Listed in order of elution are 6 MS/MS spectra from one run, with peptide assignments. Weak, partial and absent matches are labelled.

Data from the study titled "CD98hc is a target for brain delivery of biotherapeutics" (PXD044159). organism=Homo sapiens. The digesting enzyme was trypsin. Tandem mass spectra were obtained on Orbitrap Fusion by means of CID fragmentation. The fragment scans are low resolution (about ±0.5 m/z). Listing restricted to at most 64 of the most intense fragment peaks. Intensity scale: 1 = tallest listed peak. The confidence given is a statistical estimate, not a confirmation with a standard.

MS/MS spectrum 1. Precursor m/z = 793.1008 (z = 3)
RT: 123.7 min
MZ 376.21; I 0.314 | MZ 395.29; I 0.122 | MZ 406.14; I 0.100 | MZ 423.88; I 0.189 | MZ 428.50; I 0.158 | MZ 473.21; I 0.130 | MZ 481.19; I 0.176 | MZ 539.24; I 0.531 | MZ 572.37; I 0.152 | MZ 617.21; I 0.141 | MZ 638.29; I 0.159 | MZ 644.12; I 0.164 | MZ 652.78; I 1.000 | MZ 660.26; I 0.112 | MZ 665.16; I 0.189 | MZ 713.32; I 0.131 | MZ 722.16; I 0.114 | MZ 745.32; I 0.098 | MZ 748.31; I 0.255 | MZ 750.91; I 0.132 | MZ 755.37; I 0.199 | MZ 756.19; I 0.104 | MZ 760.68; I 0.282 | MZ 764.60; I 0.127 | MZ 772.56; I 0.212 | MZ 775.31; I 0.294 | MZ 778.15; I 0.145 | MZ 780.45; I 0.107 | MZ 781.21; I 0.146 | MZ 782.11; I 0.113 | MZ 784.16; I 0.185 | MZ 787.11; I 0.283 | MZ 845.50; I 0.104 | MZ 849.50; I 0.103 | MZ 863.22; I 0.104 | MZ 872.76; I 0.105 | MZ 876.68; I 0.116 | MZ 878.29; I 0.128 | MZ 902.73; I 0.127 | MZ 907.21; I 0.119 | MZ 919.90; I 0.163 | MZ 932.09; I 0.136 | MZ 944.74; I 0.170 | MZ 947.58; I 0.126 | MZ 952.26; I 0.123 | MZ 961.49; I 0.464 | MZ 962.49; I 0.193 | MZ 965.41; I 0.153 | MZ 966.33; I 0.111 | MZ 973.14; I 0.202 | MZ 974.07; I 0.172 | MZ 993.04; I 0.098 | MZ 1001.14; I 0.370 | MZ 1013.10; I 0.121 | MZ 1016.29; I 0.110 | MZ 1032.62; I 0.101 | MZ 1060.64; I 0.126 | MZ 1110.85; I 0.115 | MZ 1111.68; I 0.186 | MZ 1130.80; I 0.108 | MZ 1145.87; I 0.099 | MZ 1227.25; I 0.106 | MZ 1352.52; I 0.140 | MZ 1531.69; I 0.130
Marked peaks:
376.21	y1
395.29	y4++
423.88	y5++
481.19	y6++
539.24	y2
572.37	y8-H2O++
617.21	y14+++ or y9++
755.37	b5
756.19	b5 13C
787.11	parent-H2O+++
919.90	b15++
961.49	y6
962.49	y6 13C
1001.14	y16-H2O++ or b16++
1060.64	y7
1531.69	b12
Suggested sequence: [+229.1629]-EIGLLTC[+57.0215]EATVN[+0.9840]GHLYK[+229.1629] (98%)
Modified residues: a TMT 6/10/11-plex tag on the N-terminus, carbamidomethylation on C7, deamidation on N12 and a TMT 6/10/11-plex tag on K17; Order not shown by the fragments: E1-L5, T6-T10, H14-L15

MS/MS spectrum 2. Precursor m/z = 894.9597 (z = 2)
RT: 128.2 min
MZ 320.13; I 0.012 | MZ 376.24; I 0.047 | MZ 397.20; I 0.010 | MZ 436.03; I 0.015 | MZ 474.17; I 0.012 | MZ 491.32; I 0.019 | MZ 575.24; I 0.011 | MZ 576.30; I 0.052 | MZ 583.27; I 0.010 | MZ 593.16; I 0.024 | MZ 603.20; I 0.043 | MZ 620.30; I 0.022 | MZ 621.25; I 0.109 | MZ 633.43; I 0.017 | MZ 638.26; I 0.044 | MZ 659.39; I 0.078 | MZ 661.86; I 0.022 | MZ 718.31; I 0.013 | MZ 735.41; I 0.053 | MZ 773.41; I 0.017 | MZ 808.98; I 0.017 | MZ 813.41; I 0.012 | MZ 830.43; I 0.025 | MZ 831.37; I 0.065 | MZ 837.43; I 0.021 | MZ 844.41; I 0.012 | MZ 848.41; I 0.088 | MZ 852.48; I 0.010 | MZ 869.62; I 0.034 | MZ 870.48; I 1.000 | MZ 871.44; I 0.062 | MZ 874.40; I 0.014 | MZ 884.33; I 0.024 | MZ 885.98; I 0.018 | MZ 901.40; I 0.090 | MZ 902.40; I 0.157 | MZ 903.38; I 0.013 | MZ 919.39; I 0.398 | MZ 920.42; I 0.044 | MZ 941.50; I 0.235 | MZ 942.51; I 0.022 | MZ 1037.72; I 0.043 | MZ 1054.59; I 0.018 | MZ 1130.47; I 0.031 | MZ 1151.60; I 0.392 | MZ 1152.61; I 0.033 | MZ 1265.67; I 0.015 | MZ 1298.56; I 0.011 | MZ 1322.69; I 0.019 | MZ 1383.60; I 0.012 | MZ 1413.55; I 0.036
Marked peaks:
320.13	b3
376.24	y1
491.32	y2
576.30	y9++
620.30	b6-H2O
621.25	b6-NH3
638.26	b6
659.39	y4
661.86	y11++
773.41	y5
830.43	b8-H2O
831.37	b8-NH3
837.43	y14++
848.41	b8
870.48	y6
871.44	y6 13C
901.40	b9-H2O
902.40	b9-NH3
903.38	b9-NH3 13C
919.39	b9
920.42	b9 13C
941.50	y7
942.51	y7 13C
1130.47	b11
1151.60	y9
1152.61	y9 13C
1298.56	b13
1413.55	b14
Suggested sequence: DGFFGNPLAPNPADK[+229.1629] (99%)
Modified residues: a TMT 6/10/11-plex tag on K15; Order not shown by the fragments: G2-F3, G5-N6, P7-L8, P12-A13

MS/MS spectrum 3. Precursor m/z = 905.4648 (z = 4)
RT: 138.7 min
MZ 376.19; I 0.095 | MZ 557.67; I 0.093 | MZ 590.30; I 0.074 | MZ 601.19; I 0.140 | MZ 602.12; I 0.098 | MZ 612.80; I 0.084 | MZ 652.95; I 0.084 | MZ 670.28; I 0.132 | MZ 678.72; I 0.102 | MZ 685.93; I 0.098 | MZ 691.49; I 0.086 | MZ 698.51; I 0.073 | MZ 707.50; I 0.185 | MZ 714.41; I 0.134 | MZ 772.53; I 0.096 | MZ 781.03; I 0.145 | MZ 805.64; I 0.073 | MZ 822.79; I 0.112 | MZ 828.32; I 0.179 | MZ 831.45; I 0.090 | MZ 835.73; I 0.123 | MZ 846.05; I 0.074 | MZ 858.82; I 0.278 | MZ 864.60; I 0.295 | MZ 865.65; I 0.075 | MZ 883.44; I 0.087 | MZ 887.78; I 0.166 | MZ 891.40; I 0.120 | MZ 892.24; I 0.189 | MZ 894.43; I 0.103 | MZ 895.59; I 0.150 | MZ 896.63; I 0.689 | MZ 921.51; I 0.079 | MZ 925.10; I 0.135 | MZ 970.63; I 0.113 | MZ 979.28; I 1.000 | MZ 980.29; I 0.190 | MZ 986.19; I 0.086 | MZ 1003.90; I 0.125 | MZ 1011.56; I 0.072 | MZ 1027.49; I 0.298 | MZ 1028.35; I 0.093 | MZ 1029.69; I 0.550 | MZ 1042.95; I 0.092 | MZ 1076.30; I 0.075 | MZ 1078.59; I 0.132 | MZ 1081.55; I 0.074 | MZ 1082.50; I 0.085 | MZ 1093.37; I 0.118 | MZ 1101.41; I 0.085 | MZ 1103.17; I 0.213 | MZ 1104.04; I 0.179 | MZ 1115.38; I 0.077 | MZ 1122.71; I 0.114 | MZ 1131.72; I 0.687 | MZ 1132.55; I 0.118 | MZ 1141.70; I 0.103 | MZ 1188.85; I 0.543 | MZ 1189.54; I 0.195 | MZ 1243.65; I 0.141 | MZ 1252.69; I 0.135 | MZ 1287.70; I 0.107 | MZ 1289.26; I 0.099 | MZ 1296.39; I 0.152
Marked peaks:
376.19	y1
601.19	b4
691.49	y10++
714.41	b5
828.32	b6
831.45	b14++
864.60	y21+++
979.28	y15++
1027.49	b8
1028.35	b8 13C
1029.69	y16++
1103.17	y17++
1131.72	y18++
1188.85	y19++
1252.69	y20++
1296.39	y21++
Suggested sequence: [+229.1629]-EGANINAQSQNGFTPLYMAAQENHIDVVK[+229.1629] with an M+1 precursor (85%)
Modified residues: a TMT 6/10/11-plex tag on the N-terminus and a TMT 6/10/11-plex tag on K29; Order not shown by the fragments: E1-N4, A7-Q8, P15-A19, A20-V28

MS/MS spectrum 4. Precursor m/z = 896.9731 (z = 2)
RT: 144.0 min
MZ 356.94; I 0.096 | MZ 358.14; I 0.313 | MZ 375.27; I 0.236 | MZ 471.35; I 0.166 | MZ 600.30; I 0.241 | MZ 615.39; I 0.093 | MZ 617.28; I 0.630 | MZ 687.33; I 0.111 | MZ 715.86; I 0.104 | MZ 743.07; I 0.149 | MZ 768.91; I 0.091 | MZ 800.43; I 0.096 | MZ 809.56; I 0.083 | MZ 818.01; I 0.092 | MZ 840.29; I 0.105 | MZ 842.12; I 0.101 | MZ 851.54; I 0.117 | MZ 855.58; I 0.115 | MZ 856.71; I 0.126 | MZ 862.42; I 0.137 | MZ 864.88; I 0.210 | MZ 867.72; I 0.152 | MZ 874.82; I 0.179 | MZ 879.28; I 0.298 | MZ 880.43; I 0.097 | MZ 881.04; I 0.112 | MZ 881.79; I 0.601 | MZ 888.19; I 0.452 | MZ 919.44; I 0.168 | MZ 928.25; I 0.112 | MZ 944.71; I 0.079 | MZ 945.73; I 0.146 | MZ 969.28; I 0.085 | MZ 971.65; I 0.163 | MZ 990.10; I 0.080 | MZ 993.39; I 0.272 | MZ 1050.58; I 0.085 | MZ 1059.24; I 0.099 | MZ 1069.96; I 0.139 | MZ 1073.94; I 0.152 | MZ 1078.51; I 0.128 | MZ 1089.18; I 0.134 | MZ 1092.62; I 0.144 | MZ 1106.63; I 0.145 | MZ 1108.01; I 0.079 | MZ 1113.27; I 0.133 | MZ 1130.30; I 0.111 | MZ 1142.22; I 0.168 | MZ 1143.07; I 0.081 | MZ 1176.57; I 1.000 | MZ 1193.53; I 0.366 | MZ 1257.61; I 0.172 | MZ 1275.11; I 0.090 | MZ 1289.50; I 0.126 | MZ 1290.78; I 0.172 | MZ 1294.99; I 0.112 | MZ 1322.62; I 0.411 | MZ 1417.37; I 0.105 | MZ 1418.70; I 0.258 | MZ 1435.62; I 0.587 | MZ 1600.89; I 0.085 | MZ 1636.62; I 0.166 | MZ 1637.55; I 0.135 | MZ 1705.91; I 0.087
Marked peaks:
358.14	b1
375.27	y3
471.35	b2
600.30	b3
617.28	y5
687.33	b4
800.43	b5
888.19	parent-H2O++
993.39	y8
1106.63	y9
1176.57	b8
1193.53	y10
1289.50	b9
1322.62	y11
1418.70	b10
1435.62	y12
Suggested sequence: [+229.1629]-QLQ[+0.9840]SLTC[+57.0215]DLESLR (99%)
Modified residues: a TMT 6/10/11-plex tag on the N-terminus, deamidation on Q3 and carbamidomethylation on C7; Order not shown by the fragments: T6-D8, S11-R13

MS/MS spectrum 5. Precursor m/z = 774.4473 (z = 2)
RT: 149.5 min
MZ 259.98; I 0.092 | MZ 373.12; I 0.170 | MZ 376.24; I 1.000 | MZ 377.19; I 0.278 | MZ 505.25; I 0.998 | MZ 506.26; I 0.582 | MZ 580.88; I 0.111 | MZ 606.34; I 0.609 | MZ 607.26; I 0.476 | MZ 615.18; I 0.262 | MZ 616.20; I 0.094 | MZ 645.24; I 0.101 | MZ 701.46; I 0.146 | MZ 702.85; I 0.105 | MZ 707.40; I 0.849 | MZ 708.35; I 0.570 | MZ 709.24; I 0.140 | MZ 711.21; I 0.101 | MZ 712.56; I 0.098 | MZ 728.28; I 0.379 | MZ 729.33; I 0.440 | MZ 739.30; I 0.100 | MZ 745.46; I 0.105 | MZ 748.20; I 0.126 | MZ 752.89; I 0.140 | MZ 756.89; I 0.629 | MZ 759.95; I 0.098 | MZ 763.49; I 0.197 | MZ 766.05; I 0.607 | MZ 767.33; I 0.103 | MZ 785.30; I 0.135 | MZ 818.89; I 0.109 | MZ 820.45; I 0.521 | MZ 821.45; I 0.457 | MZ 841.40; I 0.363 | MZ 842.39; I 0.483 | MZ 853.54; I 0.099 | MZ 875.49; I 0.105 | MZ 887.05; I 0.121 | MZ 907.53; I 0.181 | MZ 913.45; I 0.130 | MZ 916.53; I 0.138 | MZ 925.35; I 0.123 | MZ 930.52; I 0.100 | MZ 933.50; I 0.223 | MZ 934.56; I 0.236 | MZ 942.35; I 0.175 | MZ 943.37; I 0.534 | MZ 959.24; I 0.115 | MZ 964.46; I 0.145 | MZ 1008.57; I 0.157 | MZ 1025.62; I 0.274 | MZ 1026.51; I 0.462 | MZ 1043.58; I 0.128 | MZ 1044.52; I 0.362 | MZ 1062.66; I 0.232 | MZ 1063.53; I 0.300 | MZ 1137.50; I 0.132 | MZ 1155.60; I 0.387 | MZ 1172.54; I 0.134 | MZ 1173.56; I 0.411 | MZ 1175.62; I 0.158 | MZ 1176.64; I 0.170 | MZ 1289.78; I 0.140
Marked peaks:
259.98	b2
373.12	b3
376.24	y1
377.19	y1 13C
505.25	y2
606.34	y3
615.18	b5
616.20	b5 13C
707.40	y4
728.28	b6
820.45	y5
841.40	b7
916.53	y6-NH3
933.50	y6
942.35	b8
1025.62	b9-H2O
1026.51	b9-NH3
1043.58	b9
1062.66	y7
1172.54	b10
1175.62	y8
Suggested sequence: MQLLEIITTEK[+229.1629] (99%)
Modified residues: a TMT 6/10/11-plex tag on K11; Order not shown by the fragments: M1-Q2

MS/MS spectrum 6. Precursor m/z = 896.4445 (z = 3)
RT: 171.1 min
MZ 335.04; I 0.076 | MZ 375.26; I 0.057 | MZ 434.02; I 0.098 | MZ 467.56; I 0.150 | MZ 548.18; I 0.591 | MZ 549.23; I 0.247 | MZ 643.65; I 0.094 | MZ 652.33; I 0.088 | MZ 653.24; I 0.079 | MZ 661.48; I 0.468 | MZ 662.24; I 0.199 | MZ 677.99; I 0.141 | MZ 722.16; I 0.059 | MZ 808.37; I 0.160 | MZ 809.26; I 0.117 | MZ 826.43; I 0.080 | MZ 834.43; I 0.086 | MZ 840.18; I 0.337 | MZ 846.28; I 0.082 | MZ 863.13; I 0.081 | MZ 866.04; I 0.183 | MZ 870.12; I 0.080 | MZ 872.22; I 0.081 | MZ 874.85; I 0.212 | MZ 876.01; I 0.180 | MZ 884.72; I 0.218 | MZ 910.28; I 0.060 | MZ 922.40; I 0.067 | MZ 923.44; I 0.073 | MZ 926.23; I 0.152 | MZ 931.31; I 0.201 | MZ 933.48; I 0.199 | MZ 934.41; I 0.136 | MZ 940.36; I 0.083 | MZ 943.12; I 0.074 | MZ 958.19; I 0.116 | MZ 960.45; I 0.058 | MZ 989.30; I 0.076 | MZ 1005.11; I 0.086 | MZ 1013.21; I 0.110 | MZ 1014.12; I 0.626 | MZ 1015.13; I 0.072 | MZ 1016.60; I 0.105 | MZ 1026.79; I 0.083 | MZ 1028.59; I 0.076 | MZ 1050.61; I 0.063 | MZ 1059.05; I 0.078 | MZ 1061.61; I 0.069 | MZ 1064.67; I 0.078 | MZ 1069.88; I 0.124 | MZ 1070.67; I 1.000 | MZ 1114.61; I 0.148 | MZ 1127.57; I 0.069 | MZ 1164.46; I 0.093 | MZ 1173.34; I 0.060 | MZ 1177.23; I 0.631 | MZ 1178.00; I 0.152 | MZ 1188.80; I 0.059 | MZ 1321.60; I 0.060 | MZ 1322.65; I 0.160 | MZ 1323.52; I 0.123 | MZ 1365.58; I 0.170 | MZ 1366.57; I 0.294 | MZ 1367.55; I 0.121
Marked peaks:
335.04	y2
434.02	y3
661.48	y11++
834.43	b6
840.18	b14++
922.40	y7
933.48	b7
934.41	b7 13C
940.36	b16++
1069.88	b18++
1127.57	b19++
1177.23	b20++
1322.65	y11
1323.52	y11 13C
1365.58	b11
Suggested sequence: [+229.1629]-LSGAYLVDDSDPDTSLFIN[+0.9840]VC[+57.0215]R (75%)